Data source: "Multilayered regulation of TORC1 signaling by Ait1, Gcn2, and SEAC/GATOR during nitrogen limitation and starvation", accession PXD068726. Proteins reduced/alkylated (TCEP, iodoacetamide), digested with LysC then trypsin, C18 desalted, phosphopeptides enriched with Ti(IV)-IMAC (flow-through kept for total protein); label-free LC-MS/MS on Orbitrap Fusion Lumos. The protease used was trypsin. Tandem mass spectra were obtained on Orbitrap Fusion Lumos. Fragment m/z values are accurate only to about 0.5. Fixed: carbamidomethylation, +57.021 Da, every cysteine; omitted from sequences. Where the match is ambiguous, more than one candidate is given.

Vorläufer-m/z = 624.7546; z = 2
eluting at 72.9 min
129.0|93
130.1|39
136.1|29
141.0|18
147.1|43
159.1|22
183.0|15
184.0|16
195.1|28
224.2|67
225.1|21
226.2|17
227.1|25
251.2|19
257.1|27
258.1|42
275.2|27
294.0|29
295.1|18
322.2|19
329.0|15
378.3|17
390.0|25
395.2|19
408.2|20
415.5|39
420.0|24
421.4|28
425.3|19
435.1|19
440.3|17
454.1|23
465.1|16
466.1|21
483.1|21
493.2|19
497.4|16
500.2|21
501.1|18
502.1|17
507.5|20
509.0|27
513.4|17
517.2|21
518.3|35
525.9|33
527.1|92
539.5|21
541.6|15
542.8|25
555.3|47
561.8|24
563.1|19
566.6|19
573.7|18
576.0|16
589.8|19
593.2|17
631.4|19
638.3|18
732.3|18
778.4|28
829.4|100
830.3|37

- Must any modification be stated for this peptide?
  Yes. What should be reported: phosphorylation on S1 and phosphorylation on T3.

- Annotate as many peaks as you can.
  y1 147.1; y2 275.2; y4 518.3; y5 631.4; y6 732.3; y7 829.4; y7(2+) 415.5; b3 420.0; b4 517.2; y1-H2O 129.0; y2-H2O 257.1; y2-NH3 258.1; y4-H2O 500.2; b2-H3PO4 141.0; y7 13C 830.3

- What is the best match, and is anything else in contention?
  - S(+79.97)AT(+79.97)PTLQDQK	secure, 99%

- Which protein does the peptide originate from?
  Proteasome activator BLM10 (BLM10, P43583), residues 62 to 71.